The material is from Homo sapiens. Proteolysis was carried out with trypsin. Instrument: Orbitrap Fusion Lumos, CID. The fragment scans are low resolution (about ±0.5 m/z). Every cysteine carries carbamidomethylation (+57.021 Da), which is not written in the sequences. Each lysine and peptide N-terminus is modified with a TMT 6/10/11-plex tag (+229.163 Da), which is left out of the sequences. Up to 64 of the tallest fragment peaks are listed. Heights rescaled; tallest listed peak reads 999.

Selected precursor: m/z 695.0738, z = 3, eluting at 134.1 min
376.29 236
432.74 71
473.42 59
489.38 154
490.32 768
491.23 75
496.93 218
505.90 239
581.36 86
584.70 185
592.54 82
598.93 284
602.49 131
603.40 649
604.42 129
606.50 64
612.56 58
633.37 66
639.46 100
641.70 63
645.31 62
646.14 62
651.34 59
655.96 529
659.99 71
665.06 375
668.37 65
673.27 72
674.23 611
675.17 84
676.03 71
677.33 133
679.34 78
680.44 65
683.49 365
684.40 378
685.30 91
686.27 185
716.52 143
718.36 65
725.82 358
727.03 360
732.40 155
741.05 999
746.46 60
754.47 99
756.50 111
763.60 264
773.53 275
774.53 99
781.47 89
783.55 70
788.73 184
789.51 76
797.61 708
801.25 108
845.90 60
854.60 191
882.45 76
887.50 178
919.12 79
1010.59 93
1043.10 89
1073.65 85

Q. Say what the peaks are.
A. 376.29 y1+ | 490.32 y2+ | 603.40 y3+ | 716.52 y4+ | 773.53 y5+ | 887.50 y6+ | 1073.65 y7+ | 581.36 b3+ | 668.37 b4+ | 781.47 b5+ | 882.45 b6+ | 1010.59 b7+ | 505.90 b7++ | 598.93 b8++ | 655.96 b9++ | 684.40 b10++ | 741.05 b11++ | 797.61 b12++ | 854.60 b13++ | 756.50 y5-NH3+ | 496.93 b7-H2O++ | 491.23 y2+ 13C | 604.42 y3+ 13C | 774.53 y5+ 13C

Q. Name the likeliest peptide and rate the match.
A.
#1 TLHSLTQWNGLINK 0.99

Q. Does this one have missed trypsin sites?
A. Count: 0.

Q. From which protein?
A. Putative HERC2-like protein 3 (HERC2P3, Q9BVR0), residues 865 to 878; it is shared, with other genes numbering 1.

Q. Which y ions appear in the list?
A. y1, y2, y3, y4, y5, y6 and y7.